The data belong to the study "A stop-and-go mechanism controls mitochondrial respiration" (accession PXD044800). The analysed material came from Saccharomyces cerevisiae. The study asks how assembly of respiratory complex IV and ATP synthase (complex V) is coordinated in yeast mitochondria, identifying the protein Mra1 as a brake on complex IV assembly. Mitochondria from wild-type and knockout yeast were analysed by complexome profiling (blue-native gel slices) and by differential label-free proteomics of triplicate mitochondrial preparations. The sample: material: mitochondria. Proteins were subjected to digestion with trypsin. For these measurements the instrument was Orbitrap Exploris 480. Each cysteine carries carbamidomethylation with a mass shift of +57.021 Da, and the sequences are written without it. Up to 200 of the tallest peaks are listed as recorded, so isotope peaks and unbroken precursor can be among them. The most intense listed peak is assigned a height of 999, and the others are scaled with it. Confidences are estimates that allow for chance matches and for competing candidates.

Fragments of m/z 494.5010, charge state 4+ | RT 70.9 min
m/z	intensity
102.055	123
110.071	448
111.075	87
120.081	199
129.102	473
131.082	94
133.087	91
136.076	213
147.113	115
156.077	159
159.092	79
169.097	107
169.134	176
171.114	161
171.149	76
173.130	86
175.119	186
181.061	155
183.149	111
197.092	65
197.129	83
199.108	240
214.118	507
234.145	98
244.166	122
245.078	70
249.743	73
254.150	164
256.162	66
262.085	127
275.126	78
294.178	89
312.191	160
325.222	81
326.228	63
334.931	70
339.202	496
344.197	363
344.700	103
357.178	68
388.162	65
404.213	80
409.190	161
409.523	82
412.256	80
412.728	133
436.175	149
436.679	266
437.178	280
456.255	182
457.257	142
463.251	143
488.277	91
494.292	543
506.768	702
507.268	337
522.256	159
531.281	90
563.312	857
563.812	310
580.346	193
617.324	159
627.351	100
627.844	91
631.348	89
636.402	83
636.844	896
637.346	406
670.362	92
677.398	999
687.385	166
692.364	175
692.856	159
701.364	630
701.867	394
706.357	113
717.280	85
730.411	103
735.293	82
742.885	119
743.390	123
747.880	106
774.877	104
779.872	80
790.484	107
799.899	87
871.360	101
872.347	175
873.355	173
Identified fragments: 175.119 -> y1 +R; 687.385 -> y6; 344.197 -> y6++; 412.728 -> y7++ +H; 463.251 -> y8++ +T; 506.768 -> y9++ +S; 563.312 -> y10++ +L; 636.844 -> y11++ +F; 701.364 -> y12++ +E; 774.877 -> y13++ +M[+15.9949]; 214.118 -> b3 +GGV; 670.362 -> y6-NH3; 404.213 -> y7-NH3++; 627.844 -> y11-H2O++; 692.364 -> y12-H2O++; 692.856 -> y12-NH3++; 742.885 -> y13-CH4SO++; 169.097 -> internal-PA; 262.085 -> internal-NM[+15.9949]; 357.178 -> internal-PAST; 102.055 -> imm. E; 110.071 -> imm. H; 120.081 -> imm. F; 111.075 -> imm. H iso1; 344.700 -> y6++ iso1; 507.268 -> y9++ iso1; 563.812 -> y10++ iso1; 637.346 -> y11++ iso1; 701.867 -> y12++ iso1; 743.390 -> y13-CH4SO++ iso1
Proposed sequence: GGVVNM[+15.9949]EFLSTHPASTRR
Assignment confidence: 99%
Modifications: oxidation on M6
Chemical formula: C83H135N27O27S
Monoisotopic mass: 1973.9741 Da
Precursor mass error: +0.4 ppm
Matched intensity: 47%
Backbone bonds with an ion: 10 of 17
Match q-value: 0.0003
Organism: Saccharomyces cerevisiae
Residues whose order the peaks leave open: G1-V3, V4-N5, P13-R17